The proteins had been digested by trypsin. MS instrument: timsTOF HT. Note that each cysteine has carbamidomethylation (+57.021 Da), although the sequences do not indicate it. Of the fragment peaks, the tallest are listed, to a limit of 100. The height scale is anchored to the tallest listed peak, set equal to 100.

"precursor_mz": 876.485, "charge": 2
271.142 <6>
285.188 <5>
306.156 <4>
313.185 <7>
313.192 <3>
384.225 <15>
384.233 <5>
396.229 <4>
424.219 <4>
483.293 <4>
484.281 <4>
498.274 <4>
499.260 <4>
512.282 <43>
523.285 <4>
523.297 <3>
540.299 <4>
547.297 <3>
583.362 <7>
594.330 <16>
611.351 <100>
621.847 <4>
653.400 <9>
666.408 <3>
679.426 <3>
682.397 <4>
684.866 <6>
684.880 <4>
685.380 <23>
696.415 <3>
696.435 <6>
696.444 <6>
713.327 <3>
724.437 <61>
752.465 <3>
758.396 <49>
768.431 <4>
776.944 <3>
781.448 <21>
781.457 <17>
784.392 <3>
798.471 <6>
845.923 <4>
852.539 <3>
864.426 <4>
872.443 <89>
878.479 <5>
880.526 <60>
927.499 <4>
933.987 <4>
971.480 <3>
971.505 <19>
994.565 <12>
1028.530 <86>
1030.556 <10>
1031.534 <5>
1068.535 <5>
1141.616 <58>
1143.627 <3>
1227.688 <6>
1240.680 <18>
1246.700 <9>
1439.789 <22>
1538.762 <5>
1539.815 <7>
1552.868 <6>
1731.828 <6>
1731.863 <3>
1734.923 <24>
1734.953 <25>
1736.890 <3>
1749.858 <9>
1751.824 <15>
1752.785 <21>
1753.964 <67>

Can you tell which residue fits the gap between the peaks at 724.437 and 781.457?
The separation is 57.020, consistent with glycine (G) at residue mass 57.021.

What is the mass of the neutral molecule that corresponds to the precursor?
Neutral mass: 1750.955 Da; formula: (m/z − 1.00728) × 2.

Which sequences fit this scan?
AGAIAQVIGVNPNQIMR
Match confidence: high

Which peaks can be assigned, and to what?
y2 at 306.156, y4 at 547.297, y6 at 758.396, y7 at 872.443, y8 at 971.505, y9 at 1028.530, y10 at 1141.616, y11 at 1240.680, y12²⁺ at 684.880, y13 at 1439.789, y14 at 1552.868, y14²⁺ at 776.944, b4 at 313.185, b5 at 384.225, b6 at 512.282, b7 at 611.351, b8 at 724.437, b9 at 781.457, b10 at 880.526, b11 at 994.565, y14-NH3²⁺ at 768.431, b7-NH3 at 594.330, a8 at 696.444, int GVN at 271.142

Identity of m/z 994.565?
m/z 994.565 corresponds to b11, i.e. the first 11 residues (AGAIAQVIGVN), charge 1+.

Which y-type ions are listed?
y2, y4, y6, y7, y8, y9, y10, y11, y12, y13 and y14.

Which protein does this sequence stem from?
Internal (Core) protein (A0A6M4B765, Pseudomonas phage), residues 718 to 734.